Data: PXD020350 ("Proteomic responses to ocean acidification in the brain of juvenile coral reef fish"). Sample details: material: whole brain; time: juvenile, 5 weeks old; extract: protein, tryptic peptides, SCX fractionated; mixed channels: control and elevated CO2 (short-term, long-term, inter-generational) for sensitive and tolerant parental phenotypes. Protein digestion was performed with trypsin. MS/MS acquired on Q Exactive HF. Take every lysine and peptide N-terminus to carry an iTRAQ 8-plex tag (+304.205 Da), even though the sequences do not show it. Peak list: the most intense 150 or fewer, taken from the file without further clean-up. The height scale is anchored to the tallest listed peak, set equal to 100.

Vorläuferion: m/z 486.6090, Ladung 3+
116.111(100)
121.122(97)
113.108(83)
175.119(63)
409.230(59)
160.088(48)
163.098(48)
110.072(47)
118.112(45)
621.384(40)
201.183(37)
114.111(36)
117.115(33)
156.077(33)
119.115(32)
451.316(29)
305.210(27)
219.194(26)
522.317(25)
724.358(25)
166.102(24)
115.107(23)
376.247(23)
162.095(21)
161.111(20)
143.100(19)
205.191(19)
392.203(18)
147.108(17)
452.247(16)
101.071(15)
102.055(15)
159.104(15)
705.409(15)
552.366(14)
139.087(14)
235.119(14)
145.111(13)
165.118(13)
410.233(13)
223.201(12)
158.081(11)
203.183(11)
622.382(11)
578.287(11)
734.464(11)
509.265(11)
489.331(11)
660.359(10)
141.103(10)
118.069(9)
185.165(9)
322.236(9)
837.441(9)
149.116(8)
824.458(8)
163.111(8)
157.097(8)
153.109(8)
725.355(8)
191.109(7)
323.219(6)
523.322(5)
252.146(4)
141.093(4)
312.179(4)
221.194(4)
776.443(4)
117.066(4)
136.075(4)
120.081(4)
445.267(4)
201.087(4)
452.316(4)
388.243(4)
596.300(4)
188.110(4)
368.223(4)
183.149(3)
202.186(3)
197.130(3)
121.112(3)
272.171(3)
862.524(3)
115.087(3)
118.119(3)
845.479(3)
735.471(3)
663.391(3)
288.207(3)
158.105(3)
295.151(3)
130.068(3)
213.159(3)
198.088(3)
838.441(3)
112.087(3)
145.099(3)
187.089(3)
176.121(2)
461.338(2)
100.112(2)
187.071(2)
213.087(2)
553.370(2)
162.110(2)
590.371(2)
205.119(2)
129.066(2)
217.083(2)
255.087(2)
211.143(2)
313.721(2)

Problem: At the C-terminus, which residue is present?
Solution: Arginine, symbol R.

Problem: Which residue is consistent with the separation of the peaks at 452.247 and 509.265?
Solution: Delta = 57.018; match: glycine (G) (residue mass 57.021).

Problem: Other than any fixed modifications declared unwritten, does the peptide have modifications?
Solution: Yes, modified as follows: oxidation on M1.

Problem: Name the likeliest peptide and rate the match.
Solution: M(ox)GSQIVIPHR
How sure: secure

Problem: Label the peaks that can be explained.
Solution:
imm. Q	101.071
imm. H	110.072
imm. R-NH3	112.087
reporter	113.108
reporter	114.111
reporter	115.107
reporter	116.111
reporter	117.115
reporter	118.112
reporter	118.119
reporter	119.115
reporter	121.112
reporter	121.122
y1	175.119
y1 iso1	176.121
y3++	205.119
y2-NH3	295.151
cleaved tag	305.210
y2	312.179
y3-NH3	392.203
y3	409.230
y3 iso1	410.233
b2-CH4SO	445.267
b1	452.247
b2	509.265
y4	522.317
y4 iso1	523.322
b3-H2O	578.287
b3	596.300
y5	621.384
y5 iso1	622.382
b4-CH4SO	660.359
b4	724.358
b4 iso1	725.355
y6	734.464
y6 iso1	735.471
b5	837.441
b5 iso1	838.441
y7	862.524

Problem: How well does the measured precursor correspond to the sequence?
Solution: The error is -5.2 ppm, given a calculated m/z of 486.6115.

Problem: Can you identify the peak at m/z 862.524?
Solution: m/z: 862.524 | Ion: y7 | Description: the last 7 residues (QIVIPHR), charge 1+

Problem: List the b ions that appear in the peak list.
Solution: b1, b2, b3, b4 and b5.